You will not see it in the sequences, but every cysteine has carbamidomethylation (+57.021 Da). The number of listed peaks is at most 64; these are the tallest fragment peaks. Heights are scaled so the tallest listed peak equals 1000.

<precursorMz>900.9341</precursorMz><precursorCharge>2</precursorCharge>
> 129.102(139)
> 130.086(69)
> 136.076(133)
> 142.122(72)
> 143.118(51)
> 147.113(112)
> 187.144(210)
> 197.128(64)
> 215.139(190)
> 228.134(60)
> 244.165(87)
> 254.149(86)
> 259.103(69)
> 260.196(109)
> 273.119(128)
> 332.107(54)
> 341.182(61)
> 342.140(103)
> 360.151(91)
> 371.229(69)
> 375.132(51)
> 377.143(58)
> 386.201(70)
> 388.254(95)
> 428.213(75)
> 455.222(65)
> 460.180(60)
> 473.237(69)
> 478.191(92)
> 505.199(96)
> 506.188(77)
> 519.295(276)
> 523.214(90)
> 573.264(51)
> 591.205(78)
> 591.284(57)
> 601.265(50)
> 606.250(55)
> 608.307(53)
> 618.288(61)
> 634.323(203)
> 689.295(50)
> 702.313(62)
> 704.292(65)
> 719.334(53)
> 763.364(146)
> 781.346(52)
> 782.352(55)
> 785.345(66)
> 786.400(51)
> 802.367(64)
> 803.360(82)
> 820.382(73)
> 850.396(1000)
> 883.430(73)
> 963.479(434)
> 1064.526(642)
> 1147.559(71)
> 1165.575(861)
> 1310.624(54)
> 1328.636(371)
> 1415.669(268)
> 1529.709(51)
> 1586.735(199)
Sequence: ITGNSYTTISEDMQIK, probability 0.99
Modifications: none; Elemental formula: C76H125N19O29S; Error: -4.2 ppm; Backbone bonds with an ion: 14 of 15; Protein: Putative lipoprotein (PBR_1848, D8DUU5); Location: 58-73; Species: Segatella baroniae; Neutral mass: 1799.854 Da; Residues whose order the peaks leave open: I1-T2
Ion assignments: y1-H2O = 129.102, y1-NH3 = 130.086, Imm-Y = 136.076, y1 = 147.113, a2 = 187.144, b2-H2O = 197.128, b2 = 215.139, a3 = 244.165, b3-H2O = 254.149, internal GNS = 259.103, y2 = 260.196, internal TGN = 273.119, internal SED = 332.107, internal TGNS = 360.151, y3-NH3 = 371.229, internal DMQ = 375.132, b4 = 386.201, y3 = 388.254, b5-H2O = 455.222, b5 = 473.237, y4 = 519.295, b6-H2O = 618.288, y5 = 634.323, b7-H2O = 719.334, y6 = 763.364, b8-H2O = 820.382, y7 = 850.396, y8 = 963.479, y9 = 1064.526, y10-H2O = 1147.559, y10 = 1165.575, y11-H2O = 1310.624, y11 = 1328.636, y12 = 1415.669, y13 = 1529.709, y14 = 1586.735

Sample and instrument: Species of origin: Segatella baroniae B14. Sample details: strain: B14; material: cells; medium: M2-B. Enzymatic digestion was performed using trypsin. Mass spectrometer: Q Exactive HF. Fragmentation method: HCD.